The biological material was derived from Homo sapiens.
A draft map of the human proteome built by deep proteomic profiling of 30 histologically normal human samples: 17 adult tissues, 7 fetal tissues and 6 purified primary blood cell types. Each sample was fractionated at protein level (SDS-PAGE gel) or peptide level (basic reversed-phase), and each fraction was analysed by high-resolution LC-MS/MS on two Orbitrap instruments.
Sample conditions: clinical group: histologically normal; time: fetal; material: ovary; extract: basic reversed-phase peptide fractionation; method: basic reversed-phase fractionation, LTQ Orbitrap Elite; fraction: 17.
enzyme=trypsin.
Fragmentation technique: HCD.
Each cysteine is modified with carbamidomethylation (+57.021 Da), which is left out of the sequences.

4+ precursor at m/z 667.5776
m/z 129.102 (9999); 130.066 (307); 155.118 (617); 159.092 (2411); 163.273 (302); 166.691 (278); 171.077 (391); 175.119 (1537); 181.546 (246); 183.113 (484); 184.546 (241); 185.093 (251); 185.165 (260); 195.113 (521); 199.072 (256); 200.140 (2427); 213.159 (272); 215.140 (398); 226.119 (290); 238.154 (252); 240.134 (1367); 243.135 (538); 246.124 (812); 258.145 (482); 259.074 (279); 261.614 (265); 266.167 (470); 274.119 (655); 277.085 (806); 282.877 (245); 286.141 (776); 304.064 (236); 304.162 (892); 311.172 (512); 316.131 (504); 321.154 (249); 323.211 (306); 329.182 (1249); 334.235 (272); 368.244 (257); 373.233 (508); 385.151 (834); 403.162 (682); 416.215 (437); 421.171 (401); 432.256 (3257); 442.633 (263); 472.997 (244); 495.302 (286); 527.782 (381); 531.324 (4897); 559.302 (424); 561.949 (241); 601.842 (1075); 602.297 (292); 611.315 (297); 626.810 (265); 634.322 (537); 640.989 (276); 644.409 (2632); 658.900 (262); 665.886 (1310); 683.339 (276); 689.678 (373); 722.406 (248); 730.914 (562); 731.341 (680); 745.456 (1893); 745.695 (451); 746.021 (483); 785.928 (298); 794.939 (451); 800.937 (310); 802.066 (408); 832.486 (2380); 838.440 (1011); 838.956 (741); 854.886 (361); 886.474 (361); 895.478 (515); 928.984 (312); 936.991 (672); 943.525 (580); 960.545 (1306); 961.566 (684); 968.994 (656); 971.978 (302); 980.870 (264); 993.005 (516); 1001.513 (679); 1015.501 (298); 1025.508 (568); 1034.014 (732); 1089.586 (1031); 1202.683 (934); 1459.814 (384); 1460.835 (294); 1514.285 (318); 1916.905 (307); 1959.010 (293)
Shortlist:
1. AKESWEM[+15.9949]NSEEKLEQSTIVKER (99%)
PTMs: oxidation on M7
Formula: C112H183N31O42S
Calculated mass: 2666.2858 Da
Bonds covered: 20 of 21
Source protein: Peptidyl-prolyl cis-trans isomerase FKBP4 (FKBP4, Q02790)
Location: 255-276
Organism: Homo sapiens
Measured neutral mass: 2666.281 Da
Assignments: 159.092: imm(W); 175.119: y1; 183.113: b2-NH3; 185.165: int(IV-CO); 200.140: b2; 213.159: int(IV); 215.140: int(TI); 240.134: int(KE-H2O); 243.135: int(LE); 246.124: int(SW-CO); 258.145: int(KE); 259.074: int(EM[+15.9949]-H2O); 266.167: y4²⁺; 274.119: int(SW); 277.085: int(EM[+15.9949]); 304.162: y2; 311.172: b3-H2O; 316.131: int(WE); 329.182: b3; 373.233: y6²⁺; 385.151: int(ESW-H2O); 403.162: int(ESW); 416.215: b4; 432.256: y3; 531.324: y4; 559.302: y14³⁺; 601.842: y10²⁺; 602.297: b5; 644.409: y5; 665.886: y11²⁺; 731.341: b6; 745.456: y6; 746.021: b19³⁺; 785.928: y13-H2O²⁺; 794.939: y13²⁺; 832.486: y7; 838.440: y14²⁺; 886.474: y15-H2O²⁺; 895.478: y15²⁺; 936.991: y16-CH4SO²⁺; 943.525: y8-NH3; 960.545: y8; 968.994: y16²⁺; 1089.586: y9; 1202.683: y10; 1459.814: y12